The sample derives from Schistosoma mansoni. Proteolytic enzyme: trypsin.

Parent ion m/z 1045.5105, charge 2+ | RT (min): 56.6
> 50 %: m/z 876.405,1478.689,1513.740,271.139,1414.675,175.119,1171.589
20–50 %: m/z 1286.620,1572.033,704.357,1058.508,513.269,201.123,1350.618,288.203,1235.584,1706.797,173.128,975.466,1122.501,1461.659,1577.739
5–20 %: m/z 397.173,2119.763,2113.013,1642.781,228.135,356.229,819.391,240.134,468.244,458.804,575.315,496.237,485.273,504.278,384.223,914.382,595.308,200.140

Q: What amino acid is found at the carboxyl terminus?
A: R, that is, arginine.

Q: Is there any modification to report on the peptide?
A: Yes. Modification list: oxidation on M10.

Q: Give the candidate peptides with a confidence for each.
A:
1. VGNLEVQDLM[Oxidation]VGDEASELR	confident

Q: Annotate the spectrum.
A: 175.119 is y1+, 200.140 is int NL-CO, 228.135 is int NL, 271.139 is b3+, 288.203 is y2+, 356.229 is a4+, 384.223 is b4+, 485.273 is a5+, 496.237 is b5-NH3+, 504.278 is y4+, 513.269 is b5+, 575.315 is y5+, 595.308 is b6-NH3+, 704.357 is y6+, 819.391 is y7+, 876.405 is y8+, 975.466 is y9+, 1058.508 is y10-CH4SO+, 1122.501 is y10+, 1171.589 is y11-CH4SO+, 1235.584 is y11+, 1286.620 is y12-CH4SO+, 1350.618 is y12+, 1414.675 is y13-CH4SO+, 1461.659 is y13-NH3+, 1478.689 is y13+, 1513.740 is y14-CH4SO+, 1577.739 is y14+, 1642.781 is y15-CH4SO+, 1706.797 is y15+